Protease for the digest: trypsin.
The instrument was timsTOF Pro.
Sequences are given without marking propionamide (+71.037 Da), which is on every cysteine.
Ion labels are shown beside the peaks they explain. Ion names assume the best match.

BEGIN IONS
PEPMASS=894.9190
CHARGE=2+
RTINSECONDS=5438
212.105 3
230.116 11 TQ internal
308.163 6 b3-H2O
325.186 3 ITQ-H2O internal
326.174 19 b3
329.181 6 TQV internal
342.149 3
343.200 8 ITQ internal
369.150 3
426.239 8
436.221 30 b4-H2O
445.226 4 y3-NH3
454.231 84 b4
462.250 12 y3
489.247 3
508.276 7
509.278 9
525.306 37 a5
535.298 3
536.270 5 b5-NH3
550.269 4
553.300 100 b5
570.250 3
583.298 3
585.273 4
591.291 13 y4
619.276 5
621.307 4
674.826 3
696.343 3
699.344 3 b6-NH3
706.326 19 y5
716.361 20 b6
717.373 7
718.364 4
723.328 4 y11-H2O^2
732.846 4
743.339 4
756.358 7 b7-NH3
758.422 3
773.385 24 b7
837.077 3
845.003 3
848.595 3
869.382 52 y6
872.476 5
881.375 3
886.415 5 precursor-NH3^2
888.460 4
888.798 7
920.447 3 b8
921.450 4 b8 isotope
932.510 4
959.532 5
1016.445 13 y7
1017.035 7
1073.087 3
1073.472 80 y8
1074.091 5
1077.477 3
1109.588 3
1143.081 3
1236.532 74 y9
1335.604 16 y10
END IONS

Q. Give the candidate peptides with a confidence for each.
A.
1. [Gln->pyro-Glu]-QITQVYGFYDECLR (confidence 99%)

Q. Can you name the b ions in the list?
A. b3, b4, b5, b6, b7 and b8.